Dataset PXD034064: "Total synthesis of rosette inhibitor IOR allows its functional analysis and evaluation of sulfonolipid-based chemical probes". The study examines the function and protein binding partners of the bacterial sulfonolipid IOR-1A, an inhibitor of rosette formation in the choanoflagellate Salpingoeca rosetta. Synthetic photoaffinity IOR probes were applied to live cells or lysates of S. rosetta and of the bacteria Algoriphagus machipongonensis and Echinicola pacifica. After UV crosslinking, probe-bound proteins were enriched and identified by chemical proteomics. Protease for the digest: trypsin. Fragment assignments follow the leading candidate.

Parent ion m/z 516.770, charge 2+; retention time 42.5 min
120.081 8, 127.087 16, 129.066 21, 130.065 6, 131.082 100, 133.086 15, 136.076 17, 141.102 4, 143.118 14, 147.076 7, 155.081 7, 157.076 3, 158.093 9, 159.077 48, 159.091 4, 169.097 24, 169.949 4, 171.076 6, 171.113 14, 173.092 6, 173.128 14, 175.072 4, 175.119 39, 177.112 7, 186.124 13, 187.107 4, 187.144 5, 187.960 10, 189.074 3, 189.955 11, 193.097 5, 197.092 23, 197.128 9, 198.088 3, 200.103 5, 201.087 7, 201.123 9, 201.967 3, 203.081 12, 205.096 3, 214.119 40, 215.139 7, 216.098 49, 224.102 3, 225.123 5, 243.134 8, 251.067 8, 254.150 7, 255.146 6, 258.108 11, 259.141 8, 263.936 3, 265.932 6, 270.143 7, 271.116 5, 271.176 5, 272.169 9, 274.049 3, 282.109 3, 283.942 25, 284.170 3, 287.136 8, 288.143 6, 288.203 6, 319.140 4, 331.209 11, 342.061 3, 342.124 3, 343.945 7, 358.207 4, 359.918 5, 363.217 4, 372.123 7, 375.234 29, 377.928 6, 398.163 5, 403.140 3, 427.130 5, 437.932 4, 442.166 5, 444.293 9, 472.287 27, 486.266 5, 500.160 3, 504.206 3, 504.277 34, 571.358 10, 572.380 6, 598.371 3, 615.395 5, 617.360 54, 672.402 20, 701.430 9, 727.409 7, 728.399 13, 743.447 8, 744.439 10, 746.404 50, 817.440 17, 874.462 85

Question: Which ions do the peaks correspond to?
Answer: 175.119 [y1 +R], 288.203 [y2 +L], 375.234 [y3 +S], 504.277 [y4 +E], 617.360 [y5 +L], 746.404 [y6 +E], 817.440 [y7 +A], 874.462 [y8 +G], 159.077 [b2 +SA], 216.098 [b3 +G], 287.136 [b4 +A], 158.093 [y1-NH3], 271.176 [y2-NH3], 358.207 [y3-NH3], 486.266 [y4-H2O], 728.399 [y6-H2O], 198.088 [b3-H2O], 398.163 [b5-H2O], 131.082 [a2], 259.141 [a4], 129.066 [int AG], 173.092 [int AE-CO], 173.128 [int SL-CO], 200.103 [int AGA], 201.087 [int AE], 201.123 [int SL], 215.139 [int EL-CO], 225.123 [int EL-H2O], 243.134 [int EL], 258.108 [int GAE]

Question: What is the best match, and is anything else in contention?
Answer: SAGAELESLR
Assignment confidence: 0.99

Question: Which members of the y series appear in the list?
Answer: y1, y2, y3, y4, y5, y6, y7 and y8.

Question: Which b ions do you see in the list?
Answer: b2, b3 and b4.

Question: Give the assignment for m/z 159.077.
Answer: m/z 159.077: b2, the first 2 residues (SA), charge 1+.